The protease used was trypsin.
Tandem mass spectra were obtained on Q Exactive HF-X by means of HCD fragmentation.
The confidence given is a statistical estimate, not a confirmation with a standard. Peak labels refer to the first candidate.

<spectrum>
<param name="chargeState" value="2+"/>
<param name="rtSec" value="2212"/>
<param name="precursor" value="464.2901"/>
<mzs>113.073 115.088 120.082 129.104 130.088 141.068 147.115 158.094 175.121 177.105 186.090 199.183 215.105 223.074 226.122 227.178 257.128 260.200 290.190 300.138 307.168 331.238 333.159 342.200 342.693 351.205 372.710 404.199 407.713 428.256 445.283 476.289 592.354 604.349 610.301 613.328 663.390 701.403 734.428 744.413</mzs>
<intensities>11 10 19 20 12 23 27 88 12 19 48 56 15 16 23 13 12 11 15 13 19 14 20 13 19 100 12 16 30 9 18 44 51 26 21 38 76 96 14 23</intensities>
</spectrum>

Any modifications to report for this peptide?
No, none.

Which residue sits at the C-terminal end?
Arginine, written R.

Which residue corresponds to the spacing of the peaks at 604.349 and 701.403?
The peaks are 97.054 apart, matching proline (P) with residue mass 97.053.

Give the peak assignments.
m/z 158.094: y1-NH3
m/z 175.121: y1
m/z 199.183: a2
m/z 226.122: internal-PQ
m/z 227.178: b2
m/z 342.200: y6-H2O(2+)
m/z 342.693: y6-NH3(2+)
m/z 351.205: y6(2+)
m/z 476.289: y4
m/z 604.349: y5
m/z 701.403: y6

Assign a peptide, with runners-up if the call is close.
1) LIPQTISR	0.95

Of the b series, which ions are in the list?
b2.